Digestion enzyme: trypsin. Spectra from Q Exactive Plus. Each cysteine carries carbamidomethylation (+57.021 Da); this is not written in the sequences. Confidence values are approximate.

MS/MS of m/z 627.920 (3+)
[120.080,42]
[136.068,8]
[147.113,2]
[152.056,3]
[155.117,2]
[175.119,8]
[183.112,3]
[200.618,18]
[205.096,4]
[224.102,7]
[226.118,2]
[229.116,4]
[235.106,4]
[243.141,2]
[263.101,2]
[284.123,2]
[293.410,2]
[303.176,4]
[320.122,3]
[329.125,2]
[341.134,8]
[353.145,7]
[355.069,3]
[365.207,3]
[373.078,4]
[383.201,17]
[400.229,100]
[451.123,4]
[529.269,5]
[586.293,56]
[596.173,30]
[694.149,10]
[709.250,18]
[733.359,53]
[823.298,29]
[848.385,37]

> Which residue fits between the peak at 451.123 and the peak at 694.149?
Gap: 243.026 | Match: tyrosine (Y) with phosphorylation | Residue mass: 243.030

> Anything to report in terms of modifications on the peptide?
Yes. Modification list: phosphorylation on S1 and phosphorylation on Y5.

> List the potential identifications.
1. S[Phospho]PGEY[Phospho]INIDFGEPGAR (0.99)

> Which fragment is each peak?
y1+ at 175.119, y3+ at 303.176, y4+ at 400.229, y4++ at 200.618, y5+ at 529.269, y6+ at 586.293, y7+ at 733.359, y8+ at 848.385, b4+ at 451.123, b5+ at 694.149, y4-NH3+ at 383.201, b3-H3PO4+ at 224.102, b4-H3PO4+ at 353.145, b5-H3PO4+ at 596.173, b6-H3PO4+ at 709.250, b7-H3PO4+ at 823.298, internal FG at 205.096, internal PGA at 226.118, internal ID at 229.116, internal DF-CO at 235.106, internal DF at 263.101, internal PGE at 284.123, internal DFG at 320.122, internal EY[Phospho]-H2O at 355.069, internal EY[Phospho] at 373.078, imm(F) at 120.080

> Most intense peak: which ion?
Ion: y4+. m/z: 400.229. Corresponds to the last 4 residues (PGAR), charge 1+.

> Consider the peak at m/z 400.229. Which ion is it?
The peak at m/z 400.229 belongs to y4+, i.e. the last 4 residues (PGAR), charge 1+.